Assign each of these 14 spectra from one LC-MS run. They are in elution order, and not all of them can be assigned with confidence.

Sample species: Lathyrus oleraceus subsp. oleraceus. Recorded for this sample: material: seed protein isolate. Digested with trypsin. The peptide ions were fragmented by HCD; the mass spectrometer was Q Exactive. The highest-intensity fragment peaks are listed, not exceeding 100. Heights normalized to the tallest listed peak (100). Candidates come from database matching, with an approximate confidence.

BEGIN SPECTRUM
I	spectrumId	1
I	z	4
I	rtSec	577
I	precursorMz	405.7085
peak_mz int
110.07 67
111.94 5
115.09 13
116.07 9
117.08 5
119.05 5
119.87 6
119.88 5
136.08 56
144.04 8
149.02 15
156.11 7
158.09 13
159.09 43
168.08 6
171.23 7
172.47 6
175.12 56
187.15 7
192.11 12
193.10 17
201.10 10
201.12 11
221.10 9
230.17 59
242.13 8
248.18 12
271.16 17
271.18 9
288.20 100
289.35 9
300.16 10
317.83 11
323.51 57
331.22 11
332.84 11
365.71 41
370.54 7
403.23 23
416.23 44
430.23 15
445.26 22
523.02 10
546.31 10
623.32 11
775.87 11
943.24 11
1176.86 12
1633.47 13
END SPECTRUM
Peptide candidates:
- (+229.16)-TNEREHGYDLR as its M+1 isotope (almost certain)
Chemical formula: C65[13C]4H108N21[15N]O23
Annotation: y2 288.20; H immonium 110.07; tag ion 230.17; Y immonium 136.08; y1 175.12; b4^2 365.71; y3 403.23; b2 445.26; b5^2 430.23; y1-17 158.09; y5 623.32; b1 331.22; b6^3 332.84; a3 546.31; y2-17 271.18

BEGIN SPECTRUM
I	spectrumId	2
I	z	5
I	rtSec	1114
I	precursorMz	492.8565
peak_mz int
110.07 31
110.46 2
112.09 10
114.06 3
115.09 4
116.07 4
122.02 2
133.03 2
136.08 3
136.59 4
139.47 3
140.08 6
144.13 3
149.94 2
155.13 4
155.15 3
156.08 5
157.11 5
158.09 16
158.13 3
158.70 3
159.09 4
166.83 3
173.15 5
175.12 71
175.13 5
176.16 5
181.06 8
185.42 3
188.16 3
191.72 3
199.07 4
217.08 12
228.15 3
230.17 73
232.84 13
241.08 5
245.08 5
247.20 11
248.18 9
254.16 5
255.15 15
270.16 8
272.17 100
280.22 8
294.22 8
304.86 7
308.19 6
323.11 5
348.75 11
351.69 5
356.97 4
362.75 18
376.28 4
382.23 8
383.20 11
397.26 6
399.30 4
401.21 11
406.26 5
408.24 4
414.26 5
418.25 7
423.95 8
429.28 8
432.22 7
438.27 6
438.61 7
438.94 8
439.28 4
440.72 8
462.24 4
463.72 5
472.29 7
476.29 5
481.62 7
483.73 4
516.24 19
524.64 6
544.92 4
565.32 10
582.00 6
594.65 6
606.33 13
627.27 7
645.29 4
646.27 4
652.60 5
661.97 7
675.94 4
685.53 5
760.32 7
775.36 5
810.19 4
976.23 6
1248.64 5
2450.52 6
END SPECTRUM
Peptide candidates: none found

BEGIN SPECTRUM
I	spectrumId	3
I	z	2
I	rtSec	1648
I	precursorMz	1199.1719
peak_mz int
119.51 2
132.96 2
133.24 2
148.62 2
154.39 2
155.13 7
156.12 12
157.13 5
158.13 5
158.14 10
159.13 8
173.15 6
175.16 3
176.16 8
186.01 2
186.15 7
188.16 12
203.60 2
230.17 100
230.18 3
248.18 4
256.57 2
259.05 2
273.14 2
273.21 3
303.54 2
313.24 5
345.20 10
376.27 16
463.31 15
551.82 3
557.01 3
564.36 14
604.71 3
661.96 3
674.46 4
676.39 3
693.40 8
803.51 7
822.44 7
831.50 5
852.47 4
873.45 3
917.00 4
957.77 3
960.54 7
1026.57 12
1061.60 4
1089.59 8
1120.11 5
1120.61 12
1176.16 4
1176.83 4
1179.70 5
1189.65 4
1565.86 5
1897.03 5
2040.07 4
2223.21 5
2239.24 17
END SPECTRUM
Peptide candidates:
- (+229.16)-K(+229.16)DEEEQK(+229.16)EMWK(+229.16) as its M+1 isotope (more likely than not)
- (+229.16)-DK(+229.16)EEEQK(+229.16)EMWK(+229.16) as its M+1 isotope (less likely)
Two adjacent residues could be the other way round.
Annotation (best match): tag ion 230.17; y1 376.27; y3 693.40; b5 1089.59; b4 960.54; a3 803.51; y4 822.44; b3 831.50; y8 1565.86; y5 1179.70; a5 1061.60; b8^2 852.47; parent-18^2 1189.65; a2 674.46

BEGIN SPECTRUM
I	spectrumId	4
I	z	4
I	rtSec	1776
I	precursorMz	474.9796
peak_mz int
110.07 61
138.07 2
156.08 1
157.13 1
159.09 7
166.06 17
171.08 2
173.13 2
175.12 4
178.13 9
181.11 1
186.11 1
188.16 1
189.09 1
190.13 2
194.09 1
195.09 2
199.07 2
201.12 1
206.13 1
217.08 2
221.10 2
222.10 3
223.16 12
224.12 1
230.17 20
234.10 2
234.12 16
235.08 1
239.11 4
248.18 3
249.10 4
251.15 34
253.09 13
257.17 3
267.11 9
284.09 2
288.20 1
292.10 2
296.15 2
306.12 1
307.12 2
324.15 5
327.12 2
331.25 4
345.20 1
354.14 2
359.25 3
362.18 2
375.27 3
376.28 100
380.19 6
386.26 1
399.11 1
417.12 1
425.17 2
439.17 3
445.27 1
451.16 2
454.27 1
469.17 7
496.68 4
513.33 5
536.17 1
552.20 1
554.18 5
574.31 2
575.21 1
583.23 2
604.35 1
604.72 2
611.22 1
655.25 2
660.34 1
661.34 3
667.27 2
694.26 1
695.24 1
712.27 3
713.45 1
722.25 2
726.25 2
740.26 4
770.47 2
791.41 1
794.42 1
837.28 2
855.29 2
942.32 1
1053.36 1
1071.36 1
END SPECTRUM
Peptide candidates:
- LHEGDDWHDTDTVK(+229.16) (about even)
Annotation: y1 376.28; H immonium 110.07; b2 251.15; tag ion 230.17; internal HD 253.09; a2 223.16; internal HE 267.11; W immonium 159.09; internal HDTD 469.17; b3 380.19; internal WH 324.15; internal HE-28 239.11; internal HE-18 249.10; internal DWH 439.17; y1-17 359.25; internal DT-18 199.07; internal TV-28 173.13; b3-18 362.18; b6 667.27; internal DT 217.08; internal HDT 354.14; internal WH-28 296.15; internal DT-28 189.09; internal TV 201.12; internal EGDD 417.12

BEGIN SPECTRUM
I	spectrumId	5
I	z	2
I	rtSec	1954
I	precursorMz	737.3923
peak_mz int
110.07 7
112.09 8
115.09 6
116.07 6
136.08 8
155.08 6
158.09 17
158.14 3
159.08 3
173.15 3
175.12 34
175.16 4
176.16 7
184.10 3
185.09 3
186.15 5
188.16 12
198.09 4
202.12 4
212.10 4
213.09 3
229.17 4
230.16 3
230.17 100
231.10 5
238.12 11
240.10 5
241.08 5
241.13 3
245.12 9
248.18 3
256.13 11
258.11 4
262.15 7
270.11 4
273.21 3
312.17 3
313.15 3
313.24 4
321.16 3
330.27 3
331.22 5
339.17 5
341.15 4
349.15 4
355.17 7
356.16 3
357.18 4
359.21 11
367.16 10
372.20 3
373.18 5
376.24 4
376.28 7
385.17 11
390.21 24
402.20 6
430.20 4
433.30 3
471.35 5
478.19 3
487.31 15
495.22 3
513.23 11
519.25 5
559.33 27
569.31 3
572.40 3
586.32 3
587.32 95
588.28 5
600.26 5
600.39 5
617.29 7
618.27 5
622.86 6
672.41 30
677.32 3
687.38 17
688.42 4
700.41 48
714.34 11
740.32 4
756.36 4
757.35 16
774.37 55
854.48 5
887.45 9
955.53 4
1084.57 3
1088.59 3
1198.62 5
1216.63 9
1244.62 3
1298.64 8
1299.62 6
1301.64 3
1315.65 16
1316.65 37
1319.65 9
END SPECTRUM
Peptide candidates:
- (+229.16)-EK(+100.02)IPGTEQSR (highly likely)
Chemical formula: C59[13C]4H105N16[15N]O23
Annotation: tag ion 230.17; b2 587.32; y7 774.37; b3 700.41; y1 175.12; a3 672.41; a2 559.33; y3 390.21; y1-17 158.09; y7-17 757.35; internal PGT-18 238.12; internal PGTE 385.17; internal PGT 256.13; b1 359.21; internal PGTEQ 513.23; y2-17 245.12; y8 887.45; R-17 immonium 112.09; y2 262.15; internal PG 155.08; internal TE 231.10; internal PGTEQS 600.26; y3-17 373.18; y6^2 339.17; a1 331.22; internal EQ-18 240.10; b5 854.48; y4 519.25; b6 955.53; internal EQ 258.11; y7-18 756.36; y3-18 372.20; b2-18 569.31; internal TE-18 213.09; y6 677.32; internal GT 159.08; b7 1084.57

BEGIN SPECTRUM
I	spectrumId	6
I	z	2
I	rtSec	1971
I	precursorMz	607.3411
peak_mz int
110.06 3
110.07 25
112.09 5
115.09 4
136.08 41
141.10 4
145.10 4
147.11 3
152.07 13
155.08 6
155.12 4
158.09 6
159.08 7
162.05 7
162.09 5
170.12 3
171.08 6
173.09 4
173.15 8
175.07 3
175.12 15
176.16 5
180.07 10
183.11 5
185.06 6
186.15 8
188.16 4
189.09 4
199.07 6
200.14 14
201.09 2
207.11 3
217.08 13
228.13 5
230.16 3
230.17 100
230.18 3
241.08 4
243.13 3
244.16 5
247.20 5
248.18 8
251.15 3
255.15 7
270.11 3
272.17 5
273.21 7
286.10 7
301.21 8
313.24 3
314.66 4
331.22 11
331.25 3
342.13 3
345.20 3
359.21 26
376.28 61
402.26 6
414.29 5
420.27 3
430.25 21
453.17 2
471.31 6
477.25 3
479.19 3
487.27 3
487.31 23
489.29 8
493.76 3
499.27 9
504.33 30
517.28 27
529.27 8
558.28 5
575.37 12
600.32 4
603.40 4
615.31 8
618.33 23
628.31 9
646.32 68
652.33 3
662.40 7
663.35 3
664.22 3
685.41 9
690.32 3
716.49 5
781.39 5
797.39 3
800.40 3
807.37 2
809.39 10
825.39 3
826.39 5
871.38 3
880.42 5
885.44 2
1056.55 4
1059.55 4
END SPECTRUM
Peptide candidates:
- (+229.16)-AIGVDEQPR (more likely than not)
Annotation: tag ion 230.17; y1 175.12; b5 685.41; y4 529.27; b1 301.21; a1 273.21; y2-17 255.15; y1-17 158.09; b3 471.31; R-17 immonium 112.09; b2 414.29; y2 272.17

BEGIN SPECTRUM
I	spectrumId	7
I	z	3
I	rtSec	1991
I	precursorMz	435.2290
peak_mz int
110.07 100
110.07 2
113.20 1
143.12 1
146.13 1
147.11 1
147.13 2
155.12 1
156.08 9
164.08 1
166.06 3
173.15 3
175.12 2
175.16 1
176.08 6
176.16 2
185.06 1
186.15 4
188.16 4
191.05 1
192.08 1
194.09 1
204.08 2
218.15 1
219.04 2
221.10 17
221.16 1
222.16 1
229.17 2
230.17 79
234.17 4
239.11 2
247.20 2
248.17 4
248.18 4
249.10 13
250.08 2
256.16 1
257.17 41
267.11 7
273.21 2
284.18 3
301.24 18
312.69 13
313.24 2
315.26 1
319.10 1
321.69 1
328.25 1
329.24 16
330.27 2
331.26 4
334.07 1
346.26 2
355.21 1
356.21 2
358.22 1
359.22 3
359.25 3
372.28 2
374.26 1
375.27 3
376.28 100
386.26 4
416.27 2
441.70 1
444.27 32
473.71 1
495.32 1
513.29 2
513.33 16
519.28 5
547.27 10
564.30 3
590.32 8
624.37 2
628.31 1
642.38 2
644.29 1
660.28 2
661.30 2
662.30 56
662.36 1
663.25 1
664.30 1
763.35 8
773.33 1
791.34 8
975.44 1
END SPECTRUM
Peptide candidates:
- [+229.1629]-VDCDEHK[+229.1629] (more likely than not)
Annotation: H immonium 110.07; y1 376.28; tag ion 230.17; b4 662.30; y2^2 257.17; b2 444.27; a1 301.24; b1 329.24; y2 513.33; internal EH-18 249.10; y3-18^2 312.69; b3 547.27; b5 791.34; a5 763.35; internal EH 267.11; a3 519.28; y1-17 359.25; y3-18 624.37; a2 416.27; internal EH-28 239.11; internal DC 219.04; y3 642.38; internal DC-28 191.05; internal DCD 334.07; b5-18 773.33; y3^2 321.69; y6 975.44; y2-18 495.32; b4-18 644.29

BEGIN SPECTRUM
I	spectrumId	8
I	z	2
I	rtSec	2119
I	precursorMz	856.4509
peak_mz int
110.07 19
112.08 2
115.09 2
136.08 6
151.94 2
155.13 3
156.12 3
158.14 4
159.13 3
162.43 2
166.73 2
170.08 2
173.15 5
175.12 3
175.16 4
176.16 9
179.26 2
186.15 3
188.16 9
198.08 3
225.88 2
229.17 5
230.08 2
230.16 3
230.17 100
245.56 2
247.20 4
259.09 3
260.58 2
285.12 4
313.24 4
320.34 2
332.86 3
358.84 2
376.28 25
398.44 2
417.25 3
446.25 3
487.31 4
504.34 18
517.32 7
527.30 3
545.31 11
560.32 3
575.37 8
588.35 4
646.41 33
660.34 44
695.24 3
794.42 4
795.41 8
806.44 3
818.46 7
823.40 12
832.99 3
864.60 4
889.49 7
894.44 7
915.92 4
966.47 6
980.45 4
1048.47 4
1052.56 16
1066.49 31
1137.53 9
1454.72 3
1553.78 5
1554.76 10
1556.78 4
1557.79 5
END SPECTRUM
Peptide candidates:
- (+229.16)-SK(+100.02)DYAGDAAQK(+229.16) (highly likely)
Chemical formula: C68[13C]8H120N16[15N]2O26
Annotation: tag ion 230.17; b3 660.34; y4 646.41; b7 1066.49; y1 376.28; y2 504.34; y8 1052.56; b4 823.40; b2 545.31; b8 1137.53; y3 575.37; a4 795.41; a2 517.32; y6 818.46; b5 894.44; y7 889.49; Y immonium 136.08; b7-18 1048.47; y2-17 487.31; b2-18 527.30

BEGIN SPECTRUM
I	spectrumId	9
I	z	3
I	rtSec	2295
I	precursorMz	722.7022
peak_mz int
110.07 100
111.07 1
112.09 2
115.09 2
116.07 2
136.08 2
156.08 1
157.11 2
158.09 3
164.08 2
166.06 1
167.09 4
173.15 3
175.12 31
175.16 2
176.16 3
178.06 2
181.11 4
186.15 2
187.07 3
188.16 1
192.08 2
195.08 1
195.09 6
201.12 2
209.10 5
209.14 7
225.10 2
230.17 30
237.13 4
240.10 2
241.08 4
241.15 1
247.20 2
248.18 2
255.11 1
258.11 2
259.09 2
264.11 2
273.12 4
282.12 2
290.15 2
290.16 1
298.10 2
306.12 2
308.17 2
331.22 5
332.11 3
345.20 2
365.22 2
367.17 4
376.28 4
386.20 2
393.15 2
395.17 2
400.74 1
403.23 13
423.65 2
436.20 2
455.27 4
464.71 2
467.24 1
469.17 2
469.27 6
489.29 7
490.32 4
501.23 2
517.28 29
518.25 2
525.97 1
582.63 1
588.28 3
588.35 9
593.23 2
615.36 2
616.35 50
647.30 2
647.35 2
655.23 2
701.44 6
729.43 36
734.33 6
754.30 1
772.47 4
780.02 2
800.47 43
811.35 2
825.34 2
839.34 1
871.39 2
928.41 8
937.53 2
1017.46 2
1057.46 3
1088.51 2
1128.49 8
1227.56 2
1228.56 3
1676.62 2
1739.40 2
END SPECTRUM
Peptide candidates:
- (+229.16)-TGEVIAHVAEGHSEDIDR as its M+2 isotope (almost certain)
Chemical formula: C88[13C]4H147N26[15N]O33
Annotation: H immonium 110.07; b4 616.35; b6 800.47; b5 729.43; y1 175.12; tag ion 230.17; b3 517.28; y3 403.23; a4 588.35; y10 1128.49; y8 928.41; internal HV-28 209.14; a3 489.29; b7^2 469.27; internal GH 195.09; y6 734.33; a5 701.44; internal AH 209.10; b1 331.22; internal HV 237.13; internal AH-28 181.11; internal GH-28 167.09; a6 772.47; y2-17 273.12; y9 1057.46; internal GE 187.07; y11+i 1228.56; internal SED 332.11; y1-17 158.09; y4-17 501.23; y2 290.15; R-17 immonium 112.09; y4 518.25; internal AHV 308.17; internal AEG-18 240.10; y11 1227.56; internal HSED 469.17; internal GHS-18 264.11; internal HS 225.10; y1-18 157.11; y5 647.30; y7 871.39; y7^2 436.20; internal AEGH 395.17; b7 937.53; internal GHS 282.12; b11^2 647.35; y3-17 386.20; y8^2 464.71; internal AEG 258.11

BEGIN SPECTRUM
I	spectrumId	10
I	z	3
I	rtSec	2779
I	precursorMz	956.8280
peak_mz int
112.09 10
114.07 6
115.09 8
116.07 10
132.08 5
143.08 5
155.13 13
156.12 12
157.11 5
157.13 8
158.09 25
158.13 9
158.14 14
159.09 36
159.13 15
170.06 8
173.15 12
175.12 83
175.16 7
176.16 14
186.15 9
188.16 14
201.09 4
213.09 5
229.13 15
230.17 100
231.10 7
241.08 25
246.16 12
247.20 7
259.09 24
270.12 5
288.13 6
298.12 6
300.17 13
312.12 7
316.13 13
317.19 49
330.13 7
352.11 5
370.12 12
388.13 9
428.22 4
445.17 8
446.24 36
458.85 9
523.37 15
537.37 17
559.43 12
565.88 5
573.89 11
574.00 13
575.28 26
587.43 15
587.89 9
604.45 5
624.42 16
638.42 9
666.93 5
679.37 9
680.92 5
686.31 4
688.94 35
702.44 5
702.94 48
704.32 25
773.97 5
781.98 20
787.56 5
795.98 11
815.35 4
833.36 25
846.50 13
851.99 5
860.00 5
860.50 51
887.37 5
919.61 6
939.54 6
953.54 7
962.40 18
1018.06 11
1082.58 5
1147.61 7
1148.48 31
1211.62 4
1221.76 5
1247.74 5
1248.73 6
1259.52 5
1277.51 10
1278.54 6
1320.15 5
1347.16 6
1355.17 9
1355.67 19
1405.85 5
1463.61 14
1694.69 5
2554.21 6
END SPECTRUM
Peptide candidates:
- (+229.16)-K(+229.16)K(+229.16)ETTEWEWEEEEEAAR as its M+1 isotope (almost certain)
Chemical formula: C118[13C]12H198N27[15N]3O42
Annotation: tag ion 230.17; y1 175.12; b8^2 860.50; y3 317.19; b6^2 702.94; W immonium 159.09; y4 446.24; y9 1148.48; y5 575.28; y1-17 158.09; internal EE-18 241.08; y7 833.36; y6 704.32; internal EE 259.09; y8 962.40; b3^2 537.37; y2-17 229.13; b1 587.43; y11 1463.61; internal EW 316.13; y3-17 300.17; internal EEE-18 370.12; y2 246.16; a1 559.43; b10^2 1018.06; b7^2 795.98; R-17 immonium 112.09; internal EEE 388.13; b5^2 638.42; b4^2 587.89; internal AA-28 115.09; internal EWE 445.17; internal ET 231.10; internal EEA-18 312.12; internal EEA 330.13; b9^2 953.54; internal EW-18 298.12; internal EW-28 288.13; b8-17^2 851.99; internal ET-18 213.09; b11^2 1082.58; y1-18 157.11; internal AA 143.08; y10-18 1259.52; y6-18 686.31; y7-18 815.35; b13^2 1211.62; y4-18 428.22; internal EA 201.09

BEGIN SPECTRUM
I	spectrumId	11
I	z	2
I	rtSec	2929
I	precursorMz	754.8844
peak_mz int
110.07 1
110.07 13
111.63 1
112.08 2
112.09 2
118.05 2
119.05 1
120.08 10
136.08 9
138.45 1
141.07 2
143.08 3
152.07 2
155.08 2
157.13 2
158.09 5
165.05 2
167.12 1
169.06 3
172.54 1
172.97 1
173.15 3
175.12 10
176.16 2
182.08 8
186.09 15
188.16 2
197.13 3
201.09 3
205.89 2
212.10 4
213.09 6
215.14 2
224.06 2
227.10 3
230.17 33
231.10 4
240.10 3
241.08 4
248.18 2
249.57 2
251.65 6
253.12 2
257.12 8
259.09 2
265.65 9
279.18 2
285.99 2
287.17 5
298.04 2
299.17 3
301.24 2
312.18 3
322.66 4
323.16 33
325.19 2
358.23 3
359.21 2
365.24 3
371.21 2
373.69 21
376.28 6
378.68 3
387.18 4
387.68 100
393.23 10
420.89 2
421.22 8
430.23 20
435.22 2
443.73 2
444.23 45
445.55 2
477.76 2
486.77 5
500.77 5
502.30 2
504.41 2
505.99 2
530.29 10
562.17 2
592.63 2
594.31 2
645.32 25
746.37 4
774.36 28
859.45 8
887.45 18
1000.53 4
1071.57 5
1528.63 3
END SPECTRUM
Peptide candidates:
- (+229.16)-YHDELIANAAY (almost certain)
Chemical formula: C66[13C]4H102N15[15N]O21
Annotation: b5^2 444.23; tag ion 230.17; b4 774.36; b3 645.32; b5 887.45; H immonium 110.07; b2 530.29; b1 393.23; Y immonium 136.08; internal ANA 257.12; y1 182.08; a5 859.45; b6^2 500.77; b7 1071.57; parent-17^2 746.37; b6 1000.53; a1 365.24; internal IAN 299.17; a2 502.30; y2 253.12; b5-18^2 435.22

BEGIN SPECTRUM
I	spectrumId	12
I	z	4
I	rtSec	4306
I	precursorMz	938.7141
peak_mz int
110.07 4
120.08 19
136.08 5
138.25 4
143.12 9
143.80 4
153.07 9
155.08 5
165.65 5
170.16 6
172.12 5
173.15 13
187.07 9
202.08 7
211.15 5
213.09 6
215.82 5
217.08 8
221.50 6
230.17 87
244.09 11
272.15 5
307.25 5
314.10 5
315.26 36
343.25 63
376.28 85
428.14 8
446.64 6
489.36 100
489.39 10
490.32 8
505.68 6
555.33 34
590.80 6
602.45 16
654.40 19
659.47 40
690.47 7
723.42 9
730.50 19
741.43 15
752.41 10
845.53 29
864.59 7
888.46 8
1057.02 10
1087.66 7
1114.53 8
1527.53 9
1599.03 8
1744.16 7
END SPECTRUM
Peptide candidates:
- (+229.16)-IPDVSM(+15.99)ESEDSNLDRIEDNSEDAVDAGILK(+229.16) as its M+1 isotope (highly likely)
Chemical formula: C150[13C]8H258N38[15N]2O62S
Annotation: y2 489.36; tag ion 230.17; y1 376.28; b1 343.25; y4 659.47; a1 315.26; b3 555.33; y6 845.53; b4 654.40; y5 730.50; y3 602.45; b5 741.43; internal DAG 244.09; internal DA 187.07; b5-18 723.42; internal ES 217.08; b6 888.46; internal SN 202.08; internal PD 213.09

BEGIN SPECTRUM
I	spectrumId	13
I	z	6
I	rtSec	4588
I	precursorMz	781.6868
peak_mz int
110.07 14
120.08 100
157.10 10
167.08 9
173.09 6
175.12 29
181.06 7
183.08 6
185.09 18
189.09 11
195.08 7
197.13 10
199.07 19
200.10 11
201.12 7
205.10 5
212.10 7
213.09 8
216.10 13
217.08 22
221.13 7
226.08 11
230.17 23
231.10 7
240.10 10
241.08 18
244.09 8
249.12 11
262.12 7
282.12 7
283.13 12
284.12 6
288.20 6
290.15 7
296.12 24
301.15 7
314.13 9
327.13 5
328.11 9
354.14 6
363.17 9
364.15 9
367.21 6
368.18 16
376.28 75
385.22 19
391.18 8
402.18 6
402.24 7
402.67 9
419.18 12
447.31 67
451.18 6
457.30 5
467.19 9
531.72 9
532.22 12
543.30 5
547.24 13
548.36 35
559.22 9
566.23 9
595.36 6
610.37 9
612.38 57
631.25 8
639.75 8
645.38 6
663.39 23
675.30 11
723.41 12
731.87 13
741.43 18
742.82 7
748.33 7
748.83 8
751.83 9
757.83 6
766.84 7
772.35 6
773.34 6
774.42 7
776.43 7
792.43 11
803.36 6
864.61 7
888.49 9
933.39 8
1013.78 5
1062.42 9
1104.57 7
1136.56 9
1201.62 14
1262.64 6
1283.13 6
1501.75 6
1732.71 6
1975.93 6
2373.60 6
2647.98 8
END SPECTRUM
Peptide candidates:
- SGHHQQQEESEEQNEGNSVLSGFSSEFLAQTFNTEEDTAK(+229.16) (highly likely)
Chemical formula: C193[13C]4H295N54[15N]O78
Annotation: F immonium 120.08; y1 376.28; y2 447.31; y3 548.36; tag ion 230.17; y4 663.39; H immonium 110.07; b5 547.24; b4 419.18; y5 792.43; b6 675.30; b10-17^2 566.23; internal TFN 363.17; internal SEF 364.15; y8 1136.56; a4 391.18; y5-18 774.42; b3 282.12; internal NSV 301.15; b7 803.36; y4-18 645.38; b7^2 402.18; internal FSSE 451.18

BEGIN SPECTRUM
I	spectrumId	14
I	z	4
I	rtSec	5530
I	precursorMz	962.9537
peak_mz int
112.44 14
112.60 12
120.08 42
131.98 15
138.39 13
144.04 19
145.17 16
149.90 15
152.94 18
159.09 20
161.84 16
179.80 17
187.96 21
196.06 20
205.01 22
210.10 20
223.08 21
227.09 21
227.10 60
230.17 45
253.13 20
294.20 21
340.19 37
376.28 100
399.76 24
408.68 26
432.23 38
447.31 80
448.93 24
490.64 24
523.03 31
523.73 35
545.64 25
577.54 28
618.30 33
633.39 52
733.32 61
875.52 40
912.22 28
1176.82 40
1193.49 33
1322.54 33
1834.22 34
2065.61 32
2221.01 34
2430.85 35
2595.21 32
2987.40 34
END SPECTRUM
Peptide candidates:
- (+229.16)-SDADDTETEEASFSGQEDLNDFPEILEWAK(+229.16) as its M+2 isotope (highly likely)
Chemical formula: C161[13C]8H250N36[15N]2O64
Annotation: y1 376.28; y2 447.31; b5 733.32; y3 633.39; tag ion 230.17; F immonium 120.08; y5 875.52; b2 432.23; internal PEI 340.19; b4 618.30; b9 1193.49; b10 1322.54; W immonium 159.09